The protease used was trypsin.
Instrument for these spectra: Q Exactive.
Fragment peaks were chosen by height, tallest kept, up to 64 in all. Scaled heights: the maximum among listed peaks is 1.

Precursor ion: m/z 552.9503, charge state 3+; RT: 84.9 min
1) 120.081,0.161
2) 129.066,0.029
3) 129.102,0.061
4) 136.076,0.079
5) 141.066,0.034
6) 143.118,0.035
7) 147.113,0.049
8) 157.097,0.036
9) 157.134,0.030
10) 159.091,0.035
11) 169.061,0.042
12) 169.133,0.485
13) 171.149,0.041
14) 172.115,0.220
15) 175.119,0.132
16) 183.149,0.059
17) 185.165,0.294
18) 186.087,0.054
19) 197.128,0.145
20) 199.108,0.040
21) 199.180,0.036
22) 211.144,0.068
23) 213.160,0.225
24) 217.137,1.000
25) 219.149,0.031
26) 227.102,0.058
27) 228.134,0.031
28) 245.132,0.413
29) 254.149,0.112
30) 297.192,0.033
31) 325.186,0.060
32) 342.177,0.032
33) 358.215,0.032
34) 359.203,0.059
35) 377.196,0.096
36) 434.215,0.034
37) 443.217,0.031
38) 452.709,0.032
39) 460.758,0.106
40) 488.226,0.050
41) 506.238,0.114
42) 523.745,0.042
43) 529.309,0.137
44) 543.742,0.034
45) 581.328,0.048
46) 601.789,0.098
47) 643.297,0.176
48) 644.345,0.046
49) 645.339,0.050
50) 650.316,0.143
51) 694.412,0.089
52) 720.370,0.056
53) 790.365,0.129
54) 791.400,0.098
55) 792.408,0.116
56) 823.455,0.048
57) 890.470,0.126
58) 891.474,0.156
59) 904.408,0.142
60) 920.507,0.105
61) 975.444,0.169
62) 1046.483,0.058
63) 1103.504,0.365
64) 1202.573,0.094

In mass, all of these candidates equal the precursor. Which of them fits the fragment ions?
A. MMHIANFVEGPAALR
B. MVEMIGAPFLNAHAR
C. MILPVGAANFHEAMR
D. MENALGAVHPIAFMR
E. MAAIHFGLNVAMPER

C.

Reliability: 99%
Explained peaks: 120.08 is immonium F, 129.07 is internal GA, 129.10 is internal VG-CO, 157.10 is internal VG, 169.13 is internal PV-CO, 175.12 is y1, 183.15 is internal LP-CO, 186.09 is internal AN, 197.13 is internal PV, 211.14 is internal LP, 217.14 is a2, 228.13 is internal VGA, 245.13 is b2, 254.15 is internal PVG, 325.19 is internal PVGA, 358.22 is b3, 377.20 is y3, 452.71 is y7^2+, 488.23 is y8^2+, 506.24 is y4, 523.75 is y9^2+, 543.74 is y10-NH3^2+, 601.79 is y11^2+, 643.30 is y5, 650.32 is y12^2+, 790.37 is y6, 904.41 is y7, 975.44 is y8, 1046.48 is y9, 1103.50 is y10, 1202.57 is y11